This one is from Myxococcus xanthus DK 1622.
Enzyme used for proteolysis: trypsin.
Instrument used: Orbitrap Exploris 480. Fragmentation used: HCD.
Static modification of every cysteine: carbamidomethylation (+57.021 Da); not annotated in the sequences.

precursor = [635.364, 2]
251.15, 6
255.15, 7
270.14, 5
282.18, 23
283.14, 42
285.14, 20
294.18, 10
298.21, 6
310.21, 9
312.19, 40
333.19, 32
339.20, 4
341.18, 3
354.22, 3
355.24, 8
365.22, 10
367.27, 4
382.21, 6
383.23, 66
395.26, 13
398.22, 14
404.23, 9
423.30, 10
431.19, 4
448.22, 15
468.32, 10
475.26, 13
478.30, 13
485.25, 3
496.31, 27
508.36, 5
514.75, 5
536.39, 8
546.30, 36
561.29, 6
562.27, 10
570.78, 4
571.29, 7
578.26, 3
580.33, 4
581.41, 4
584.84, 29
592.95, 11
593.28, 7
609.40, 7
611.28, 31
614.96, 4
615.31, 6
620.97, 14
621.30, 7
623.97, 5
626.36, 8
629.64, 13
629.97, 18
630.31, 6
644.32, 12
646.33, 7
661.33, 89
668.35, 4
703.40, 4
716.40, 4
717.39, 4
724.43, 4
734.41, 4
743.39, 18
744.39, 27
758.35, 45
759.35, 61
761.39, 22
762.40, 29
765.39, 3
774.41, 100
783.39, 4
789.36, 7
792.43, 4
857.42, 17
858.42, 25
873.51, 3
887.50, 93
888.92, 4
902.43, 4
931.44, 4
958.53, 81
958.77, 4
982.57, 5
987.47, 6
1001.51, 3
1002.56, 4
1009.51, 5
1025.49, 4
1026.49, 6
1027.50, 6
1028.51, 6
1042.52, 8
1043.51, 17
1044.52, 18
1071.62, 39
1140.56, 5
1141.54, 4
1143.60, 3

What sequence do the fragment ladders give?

At charge 2+, a precursor m/z of 635.364 gives a neutral mass of 1268.713 Da.

Beginning at water plus a proton (19.018), read the y ions from the C-terminus:
y(n) 333.19: +314.17 = perhaps K + W (order unknown)
y(n) 404.23: +71.04 = A
y(n) 475.26: +71.03 = A
y(n) 546.30: +71.04 = A
y(n) 661.33: +115.03 = D
y(n) 774.41: +113.08 = L/I
y(n) 887.50: +113.09 = L/I
y(n) 958.53: +71.03 = A
y(n) 1071.62: +113.09 = L/I
The last y ion falls 198.10 short of MH+, which corresponds to perhaps P + T (order unknown)

Beginning at a proton (1.007), read the b ions from the N-terminus:
b(n) 312.19: +311.18 = an unassigned stretch
b(n) 383.23: +71.04 = A
b(n) 496.31: +113.08 = L/I
b(n) 609.40: +113.09 = L/I
b(n) 724.43: +115.03 = D

Partial sequence: [gap 198.10]LALLDAAA[gap 314.17]. L is written for L/I.

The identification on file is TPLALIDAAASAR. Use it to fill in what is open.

TP weighs 198.100, for the gap of 198.10.
SAR weighs 314.170, for the gap of 314.17.
Whole peptide: calculated 1268.709 Da, measured 1268.713.

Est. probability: 99%
Peak labels: int. PLA = 282.18; b3-18 = 294.18; int. LAL = 298.21; b3 = 312.19; y3 = 333.19; a4 = 355.24; b4-18 = 365.22; b4 = 383.23; int. PLAL = 395.26; y4 = 404.23; a5 = 468.32; y5 = 475.26; b5-18 = 478.30; b5 = 496.31; y6 = 546.30; y12^2 = 584.84; b6 = 609.40; p-18^2 = 626.36; y7 = 661.33; b7 = 724.43; y8 = 774.41; y9 = 887.50; y10 = 958.53; y11 = 1071.62
Likely also present: FHLYTVPGQVFYDASR, 3+, precursor 633.98. Ions: b2 = 285.14; b3 = 398.22; y4 = 448.22; b4 = 561.29; y5 = 611.28; y6 = 758.35; y7 = 857.42